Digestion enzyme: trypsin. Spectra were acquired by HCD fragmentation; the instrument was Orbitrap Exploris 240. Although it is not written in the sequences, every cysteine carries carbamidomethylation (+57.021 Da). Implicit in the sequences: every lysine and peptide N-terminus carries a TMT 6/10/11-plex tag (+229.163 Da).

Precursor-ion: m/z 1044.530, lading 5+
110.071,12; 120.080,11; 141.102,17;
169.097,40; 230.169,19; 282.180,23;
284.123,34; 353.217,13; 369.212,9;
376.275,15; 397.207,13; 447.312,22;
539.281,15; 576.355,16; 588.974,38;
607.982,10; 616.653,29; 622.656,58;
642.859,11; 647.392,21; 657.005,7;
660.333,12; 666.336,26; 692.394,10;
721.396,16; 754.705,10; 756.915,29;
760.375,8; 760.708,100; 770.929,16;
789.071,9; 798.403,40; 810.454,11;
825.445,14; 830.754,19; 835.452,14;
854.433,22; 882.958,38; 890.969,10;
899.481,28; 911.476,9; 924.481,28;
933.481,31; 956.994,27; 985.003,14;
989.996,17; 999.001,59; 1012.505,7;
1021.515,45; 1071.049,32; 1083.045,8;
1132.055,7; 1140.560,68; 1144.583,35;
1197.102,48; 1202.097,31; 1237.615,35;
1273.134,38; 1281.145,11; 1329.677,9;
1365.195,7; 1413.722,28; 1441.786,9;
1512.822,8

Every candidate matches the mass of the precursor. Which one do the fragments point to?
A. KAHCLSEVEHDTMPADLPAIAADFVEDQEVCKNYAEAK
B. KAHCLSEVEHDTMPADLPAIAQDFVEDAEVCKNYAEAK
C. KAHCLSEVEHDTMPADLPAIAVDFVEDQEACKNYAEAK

It is A, KAHCLSEVEHDTMPADLPAIAADFVEDQEVCKNYAEAK. b and y ions with a match: 39 for A, 34 for B and 32 for C.

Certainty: 0.99
Ions assigned:
| m/z | ion |
|---|---|
| 110.07 | immonium H |
| 120.08 | immonium F |
| 141.10 | int. PA-28 |
| 169.10 | int. PA |
| 230.17 | cleaved tag |
| 282.18 | int. LPA |
| 284.12 | int. PAD |
| 353.22 | int. PAIA |
| 376.28 | y(1) |
| 397.21 | int. PADL |
| 447.31 | y(2) |
| 539.28 | int. PAIAAD |
| 576.36 | y(3) |
| 588.97 | b(11)(3+) |
| 622.66 | b(12)(3+) |
| 642.86 | b(7)(2+) |
| 647.39 | y(4) |
| 666.34 | b(13)(3+) |
| 692.39 | b(8)(2+) |
| 721.40 | y(8)(2+) |
| 756.92 | b(9)(2+) |
| 760.71 | b(16)(3+) |
| 770.93 | y(9)(2+) |
| 798.40 | b(17)(3+) |
| 810.45 | y(5) |
| 825.45 | b(10)(2+) |
| 830.75 | b(18)(3+) |
| 835.45 | y(10)(2+) |
| 854.43 | b(19)(3+) |
| 882.96 | b(11)(2+) |
| 890.97 | y(11)-17(2+) |
| 899.48 | y(11)(2+) |
| 933.48 | b(12)(2+) |
| 956.99 | y(12)(2+) |
| 990.00 | b(13)-18(2+) |
| 999.00 | b(13)(2+) |
| 1012.51 | y(13)-18(2+) |
| 1021.52 | y(13)(2+) |
| 1071.05 | y(14)(2+) |
| 1083.05 | b(15)(2+) |
| 1132.06 | b(16)-17(2+) |
| 1140.56 | b(16)(2+) |
| 1144.58 | y(15)(2+) |
| 1197.10 | b(17)(2+) |
| 1202.10 | y(16)(2+) |
| 1237.62 | y(17)(2+) |
| 1273.13 | y(18)(2+) |
| 1281.15 | b(19)(2+) |
| 1329.68 | y(19)(2+) |
| 1365.20 | y(20)(2+) |
| 1413.72 | y(21)(2+) |
| 1441.79 | y(8) |
| 1512.82 | b(9) |